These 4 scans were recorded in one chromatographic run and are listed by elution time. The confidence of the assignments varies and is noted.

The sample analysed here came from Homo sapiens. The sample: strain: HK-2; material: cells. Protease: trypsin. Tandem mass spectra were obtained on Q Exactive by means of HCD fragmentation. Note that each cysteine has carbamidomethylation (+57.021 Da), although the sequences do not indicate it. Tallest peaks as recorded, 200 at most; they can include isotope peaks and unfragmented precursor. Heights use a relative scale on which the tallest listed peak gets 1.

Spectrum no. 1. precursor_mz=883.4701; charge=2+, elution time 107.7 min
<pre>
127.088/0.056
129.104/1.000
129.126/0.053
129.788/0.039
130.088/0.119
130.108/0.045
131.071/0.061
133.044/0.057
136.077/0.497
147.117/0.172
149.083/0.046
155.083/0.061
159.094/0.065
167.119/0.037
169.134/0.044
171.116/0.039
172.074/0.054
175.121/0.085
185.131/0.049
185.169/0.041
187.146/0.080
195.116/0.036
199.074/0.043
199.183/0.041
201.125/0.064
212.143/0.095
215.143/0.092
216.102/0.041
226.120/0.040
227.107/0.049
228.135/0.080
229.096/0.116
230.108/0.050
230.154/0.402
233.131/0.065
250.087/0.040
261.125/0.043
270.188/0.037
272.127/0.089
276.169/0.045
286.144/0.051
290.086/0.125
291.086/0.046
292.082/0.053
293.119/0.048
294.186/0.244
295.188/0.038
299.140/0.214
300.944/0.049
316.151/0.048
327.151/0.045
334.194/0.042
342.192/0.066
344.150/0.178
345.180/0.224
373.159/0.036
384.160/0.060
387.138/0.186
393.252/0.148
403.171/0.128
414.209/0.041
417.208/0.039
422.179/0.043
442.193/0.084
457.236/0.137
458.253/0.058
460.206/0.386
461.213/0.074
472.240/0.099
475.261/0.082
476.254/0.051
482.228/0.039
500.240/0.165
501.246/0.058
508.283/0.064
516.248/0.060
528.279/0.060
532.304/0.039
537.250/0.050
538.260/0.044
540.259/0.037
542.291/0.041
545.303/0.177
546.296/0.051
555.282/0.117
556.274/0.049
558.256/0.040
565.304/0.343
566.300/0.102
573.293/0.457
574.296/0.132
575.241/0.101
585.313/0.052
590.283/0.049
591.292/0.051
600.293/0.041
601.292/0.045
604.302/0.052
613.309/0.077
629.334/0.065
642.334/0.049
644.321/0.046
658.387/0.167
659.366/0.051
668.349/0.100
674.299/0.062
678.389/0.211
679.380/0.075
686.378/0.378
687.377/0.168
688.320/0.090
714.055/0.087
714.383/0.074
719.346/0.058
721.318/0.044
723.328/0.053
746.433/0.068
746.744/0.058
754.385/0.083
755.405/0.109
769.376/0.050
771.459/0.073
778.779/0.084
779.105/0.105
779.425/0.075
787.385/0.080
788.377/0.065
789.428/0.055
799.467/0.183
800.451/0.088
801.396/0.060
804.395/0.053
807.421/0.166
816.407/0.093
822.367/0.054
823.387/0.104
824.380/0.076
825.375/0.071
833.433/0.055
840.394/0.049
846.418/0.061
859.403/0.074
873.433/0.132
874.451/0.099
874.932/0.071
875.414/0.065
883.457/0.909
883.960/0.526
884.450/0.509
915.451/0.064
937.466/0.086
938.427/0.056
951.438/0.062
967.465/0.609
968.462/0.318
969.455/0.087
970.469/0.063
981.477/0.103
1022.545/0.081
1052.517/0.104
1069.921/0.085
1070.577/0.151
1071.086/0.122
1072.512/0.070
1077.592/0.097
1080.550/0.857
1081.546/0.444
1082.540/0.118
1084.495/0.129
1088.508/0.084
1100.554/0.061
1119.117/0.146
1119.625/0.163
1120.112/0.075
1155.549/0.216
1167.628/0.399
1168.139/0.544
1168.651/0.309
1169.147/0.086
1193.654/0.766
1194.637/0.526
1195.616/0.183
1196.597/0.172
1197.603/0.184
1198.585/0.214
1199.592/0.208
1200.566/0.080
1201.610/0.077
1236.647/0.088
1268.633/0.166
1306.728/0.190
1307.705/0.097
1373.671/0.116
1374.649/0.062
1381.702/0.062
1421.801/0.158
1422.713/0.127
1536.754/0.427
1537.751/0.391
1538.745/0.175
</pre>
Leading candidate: TKDDIIICEIGDVFK (prob. 99%)
Mods: only the fixed ones | Backbone bonds with an ion: 13 of 14 | Source protein: Sorting and assembly machinery component 50 homolog (SAMM50, Q9Y512) | Species: Homo sapiens | Order not fixed by the main ion series: T1-K2
Interpreted peaks: y1-18 = 129.10, y1-17 = 130.09, imm. C(cam) = 133.04, y1 = 147.12, b2-18 = 212.14, b2 = 230.15, int(GDV) = 272.13, int(IGD) = 286.14, y2 = 294.19, y2 13C = 295.19, int(DDI) = 344.15, b3 = 345.18, y3 = 393.25, int(ICE) = 403.17, b4-18 = 442.19, int(DDII) = 457.24, b4 = 460.21, b4 13C = 461.21, y4 = 508.28, b5-18 = 555.28, b5-17 = 556.27, y5 = 565.30, b5 = 573.29, b5 13C = 574.30, a6 = 658.39, y6 = 678.39, b6 = 686.38, b6 13C = 687.38, y7-18 = 789.43, b7 = 799.47, b14-18^2 = 801.40, y7 = 807.42, parent-18^2 = 874.45, parent-17^2 = 874.93, y8 = 967.47, y8 13C = 968.46, y9 = 1080.55, y9 13C = 1081.55, y9 13C2 = 1082.54, y10 = 1193.65, b10 = 1201.61, y11 = 1306.73, b12 = 1373.67, y13 = 1536.75, y13 13C = 1537.75, y13 13C2 = 1538.75

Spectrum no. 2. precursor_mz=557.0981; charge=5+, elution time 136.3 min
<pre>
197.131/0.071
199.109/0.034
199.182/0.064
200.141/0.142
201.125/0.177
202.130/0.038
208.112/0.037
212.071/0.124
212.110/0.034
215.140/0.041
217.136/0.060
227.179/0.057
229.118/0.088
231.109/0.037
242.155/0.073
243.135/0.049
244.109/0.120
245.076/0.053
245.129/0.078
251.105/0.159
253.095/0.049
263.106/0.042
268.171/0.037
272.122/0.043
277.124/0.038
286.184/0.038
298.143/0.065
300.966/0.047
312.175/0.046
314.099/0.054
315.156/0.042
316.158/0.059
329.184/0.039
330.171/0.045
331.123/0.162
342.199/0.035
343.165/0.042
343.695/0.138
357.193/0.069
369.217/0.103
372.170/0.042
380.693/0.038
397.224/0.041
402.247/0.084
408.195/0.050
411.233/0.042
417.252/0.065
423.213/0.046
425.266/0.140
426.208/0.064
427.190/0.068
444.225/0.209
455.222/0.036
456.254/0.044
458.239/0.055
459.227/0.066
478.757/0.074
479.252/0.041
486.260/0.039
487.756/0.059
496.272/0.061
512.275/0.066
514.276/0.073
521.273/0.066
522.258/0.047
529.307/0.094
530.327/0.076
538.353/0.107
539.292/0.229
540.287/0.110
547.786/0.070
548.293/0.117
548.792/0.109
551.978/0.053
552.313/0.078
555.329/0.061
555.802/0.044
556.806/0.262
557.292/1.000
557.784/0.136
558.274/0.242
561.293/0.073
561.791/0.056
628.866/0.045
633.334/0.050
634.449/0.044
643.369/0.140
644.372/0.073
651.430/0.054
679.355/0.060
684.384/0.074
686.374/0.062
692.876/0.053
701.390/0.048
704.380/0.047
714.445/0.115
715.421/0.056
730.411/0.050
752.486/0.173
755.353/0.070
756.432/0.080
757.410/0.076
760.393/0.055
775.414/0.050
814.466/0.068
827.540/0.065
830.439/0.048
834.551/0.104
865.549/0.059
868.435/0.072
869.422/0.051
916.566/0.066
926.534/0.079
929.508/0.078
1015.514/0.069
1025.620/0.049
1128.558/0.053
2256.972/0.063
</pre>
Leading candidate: KKDTEVLFCFEQFDELTLLHLR (prob. 90%)
Mods: only the fixed ones | Backbone bonds with an ion: 12 of 21 | Source protein: Heat shock protein 75 kDa, mitochondrial (TRAP1, Q12931) | Species: Homo sapiens | Order not fixed by the main ion series: K1-V6, F8-C9, D14-E15, H20-R22
Interpreted peaks: b6-18^2 = 342.20, y3 = 425.27, b4-17 = 456.25, y4 = 538.35, y9^2 = 555.33, b9^2 = 561.29, b9^2 13C = 561.79, y10^2 = 628.87, y5 = 651.43, y11-17^2 = 684.38, y11^2 = 692.88, b6 = 701.39, y6 = 752.49, y12^2 = 757.41, b7 = 814.47, y7 = 865.55

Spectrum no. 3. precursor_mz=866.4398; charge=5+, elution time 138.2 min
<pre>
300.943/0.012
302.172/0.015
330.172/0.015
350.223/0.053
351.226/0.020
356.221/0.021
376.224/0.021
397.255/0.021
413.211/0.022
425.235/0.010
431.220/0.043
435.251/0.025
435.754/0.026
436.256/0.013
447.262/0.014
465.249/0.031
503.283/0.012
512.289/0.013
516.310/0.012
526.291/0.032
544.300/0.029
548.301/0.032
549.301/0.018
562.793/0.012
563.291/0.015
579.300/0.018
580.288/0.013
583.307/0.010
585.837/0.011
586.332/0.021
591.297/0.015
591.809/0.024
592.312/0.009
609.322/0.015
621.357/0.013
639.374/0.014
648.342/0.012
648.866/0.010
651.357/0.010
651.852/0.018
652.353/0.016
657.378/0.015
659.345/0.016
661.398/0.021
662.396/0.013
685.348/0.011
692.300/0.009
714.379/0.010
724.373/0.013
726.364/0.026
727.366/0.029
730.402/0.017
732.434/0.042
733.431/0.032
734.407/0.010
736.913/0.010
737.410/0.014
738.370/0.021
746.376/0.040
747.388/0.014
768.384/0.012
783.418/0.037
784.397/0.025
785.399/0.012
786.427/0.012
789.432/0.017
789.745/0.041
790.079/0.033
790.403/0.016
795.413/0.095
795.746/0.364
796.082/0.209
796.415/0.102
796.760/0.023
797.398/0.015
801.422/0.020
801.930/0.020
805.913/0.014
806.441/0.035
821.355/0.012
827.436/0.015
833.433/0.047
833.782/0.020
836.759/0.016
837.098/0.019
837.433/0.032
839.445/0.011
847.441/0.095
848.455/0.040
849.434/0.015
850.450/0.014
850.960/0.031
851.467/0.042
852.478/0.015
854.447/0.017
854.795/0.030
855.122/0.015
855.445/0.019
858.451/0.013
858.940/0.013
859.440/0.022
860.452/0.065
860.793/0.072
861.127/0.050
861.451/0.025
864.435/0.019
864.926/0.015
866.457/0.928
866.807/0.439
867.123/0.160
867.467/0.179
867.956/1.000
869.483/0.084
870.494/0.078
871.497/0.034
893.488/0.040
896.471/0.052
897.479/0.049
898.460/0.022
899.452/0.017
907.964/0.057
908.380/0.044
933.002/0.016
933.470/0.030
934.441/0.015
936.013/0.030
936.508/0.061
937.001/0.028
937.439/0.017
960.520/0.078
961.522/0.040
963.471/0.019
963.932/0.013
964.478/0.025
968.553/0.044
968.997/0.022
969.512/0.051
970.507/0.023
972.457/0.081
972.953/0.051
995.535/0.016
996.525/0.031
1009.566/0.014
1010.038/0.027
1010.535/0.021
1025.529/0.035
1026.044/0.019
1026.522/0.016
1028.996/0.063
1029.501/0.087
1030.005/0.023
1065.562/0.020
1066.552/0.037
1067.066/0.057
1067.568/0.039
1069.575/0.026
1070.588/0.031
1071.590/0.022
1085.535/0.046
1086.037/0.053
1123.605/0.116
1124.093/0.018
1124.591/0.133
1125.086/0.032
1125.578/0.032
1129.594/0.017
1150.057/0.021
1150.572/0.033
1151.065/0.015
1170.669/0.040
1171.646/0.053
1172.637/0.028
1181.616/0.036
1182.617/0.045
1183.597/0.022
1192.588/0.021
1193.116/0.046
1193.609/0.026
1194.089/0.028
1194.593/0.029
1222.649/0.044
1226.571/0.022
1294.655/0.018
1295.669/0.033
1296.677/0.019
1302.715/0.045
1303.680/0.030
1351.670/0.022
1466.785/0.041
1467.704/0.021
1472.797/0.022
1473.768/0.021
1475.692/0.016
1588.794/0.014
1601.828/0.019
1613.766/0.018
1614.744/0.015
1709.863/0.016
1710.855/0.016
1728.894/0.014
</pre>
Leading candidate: WQHLADLADFALAM(+15.99)KDTLTNINNQSFNNFM(+15.99)LRIGMNK (prob. 25%); WQHLADLADFALAM(+15.99)KDTLTNINNQSFNNFMLRIGM(+15.99)NK (prob. 15%); WQHLADLADFALAMKDTLTNINNQSFNNFM(+15.99)LRIGM(+15.99)NK (prob. 5%)
Interpreted peaks, assuming the first: y9^2 = 563.29, b21^3 = 795.75, b21^3 13C = 796.08, b21^3 13C2 = 796.42, b7 = 864.44, b17-18^2 = 963.47, y16-17^2 = 963.93, b17^2 = 972.46, b17^2 13C = 972.95, b18^2 = 1029.00, b18^2 13C = 1029.50, b18^2 13C2 = 1030.01, b21^2 = 1193.12, b21^2 13C = 1193.61, b15-18 = 1709.86, b15-18 13C = 1710.86
Looks chimeric with: VIHDNFGIVEGLMTTVHAITATQK [z=3] - b4 = 465.25, y5 = 548.30, y8 = 869.48, y9 = 968.55, b9 = 995.54

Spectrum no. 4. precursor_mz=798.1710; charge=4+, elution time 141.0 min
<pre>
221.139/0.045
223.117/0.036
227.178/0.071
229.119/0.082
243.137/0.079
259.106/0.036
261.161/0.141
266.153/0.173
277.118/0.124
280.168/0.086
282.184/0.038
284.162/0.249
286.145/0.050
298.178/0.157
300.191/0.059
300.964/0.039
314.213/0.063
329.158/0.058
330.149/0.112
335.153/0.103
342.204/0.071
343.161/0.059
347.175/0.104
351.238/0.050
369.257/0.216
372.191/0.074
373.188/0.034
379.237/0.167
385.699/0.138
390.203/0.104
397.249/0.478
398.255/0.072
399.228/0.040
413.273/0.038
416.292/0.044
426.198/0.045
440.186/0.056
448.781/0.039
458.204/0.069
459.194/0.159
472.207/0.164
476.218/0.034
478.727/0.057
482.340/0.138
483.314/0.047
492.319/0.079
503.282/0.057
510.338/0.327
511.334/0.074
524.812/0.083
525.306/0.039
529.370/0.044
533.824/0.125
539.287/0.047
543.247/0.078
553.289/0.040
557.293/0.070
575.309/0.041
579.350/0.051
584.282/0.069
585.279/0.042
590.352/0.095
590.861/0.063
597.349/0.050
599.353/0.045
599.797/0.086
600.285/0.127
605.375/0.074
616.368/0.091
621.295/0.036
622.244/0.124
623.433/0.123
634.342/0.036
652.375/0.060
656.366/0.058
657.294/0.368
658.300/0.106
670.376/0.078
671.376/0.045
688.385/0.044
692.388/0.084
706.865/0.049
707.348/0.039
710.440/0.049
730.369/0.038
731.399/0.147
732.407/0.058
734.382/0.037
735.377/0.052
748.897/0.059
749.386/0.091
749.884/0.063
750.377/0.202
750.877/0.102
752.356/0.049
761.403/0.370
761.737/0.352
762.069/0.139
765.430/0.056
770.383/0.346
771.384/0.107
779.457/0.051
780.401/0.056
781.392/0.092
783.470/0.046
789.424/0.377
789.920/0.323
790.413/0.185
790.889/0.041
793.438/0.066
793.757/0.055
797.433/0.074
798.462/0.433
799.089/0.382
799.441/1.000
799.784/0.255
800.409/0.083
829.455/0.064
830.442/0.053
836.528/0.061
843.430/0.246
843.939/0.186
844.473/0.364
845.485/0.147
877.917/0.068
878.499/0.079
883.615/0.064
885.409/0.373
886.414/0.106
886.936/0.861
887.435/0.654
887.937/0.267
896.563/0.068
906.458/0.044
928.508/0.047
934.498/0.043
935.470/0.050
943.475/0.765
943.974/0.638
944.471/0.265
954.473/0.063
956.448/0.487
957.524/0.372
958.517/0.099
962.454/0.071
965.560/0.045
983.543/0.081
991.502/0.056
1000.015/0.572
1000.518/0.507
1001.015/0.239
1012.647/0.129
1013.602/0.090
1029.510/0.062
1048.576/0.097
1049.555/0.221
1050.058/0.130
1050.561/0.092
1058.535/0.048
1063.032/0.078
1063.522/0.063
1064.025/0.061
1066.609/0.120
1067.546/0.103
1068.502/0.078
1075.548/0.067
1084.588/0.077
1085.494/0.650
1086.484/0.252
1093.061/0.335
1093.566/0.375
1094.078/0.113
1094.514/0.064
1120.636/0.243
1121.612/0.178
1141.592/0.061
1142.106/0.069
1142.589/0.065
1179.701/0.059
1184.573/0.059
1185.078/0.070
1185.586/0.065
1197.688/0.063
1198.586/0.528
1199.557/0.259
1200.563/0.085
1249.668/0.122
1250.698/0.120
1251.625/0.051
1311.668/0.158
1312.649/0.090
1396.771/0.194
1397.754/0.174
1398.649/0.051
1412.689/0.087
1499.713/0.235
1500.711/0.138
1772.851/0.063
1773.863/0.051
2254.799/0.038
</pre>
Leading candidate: LLKTCWSCRVLSGLGLM(+15.99)GAGGYVYWVAR (prob. 90%)
Mods: oxidation on M17 | Backbone bonds with an ion: 10 of 27 | Source protein: Distal membrane-arm assembly complex protein 1 (DMAC1, Q96GE9) | Species: Homo sapiens | Order not fixed by the main ion series: K3-V10, L14-M17, G20-Y22, V23-Y24, W25-R28
Interpreted peaks: b2 = 227.18, y4^2 = 266.15, y11^2 = 599.80, b19^3 = 707.35, b13^2 = 781.39, y6 = 793.44, y16^2 = 843.43, y16^2 13C = 843.94, y17-18^2 = 877.92, y17^2 = 886.94, y17^2 13C = 887.44, y17^2 13C2 = 887.94, y18^2 = 943.48, y18^2 13C = 943.97, y18^2 13C2 = 944.47, y10 = 1141.59, y21-17^2 = 1142.59, y11 = 1198.59, b27-17^2 = 1499.71, y17 = 1772.85, y17 13C = 1773.86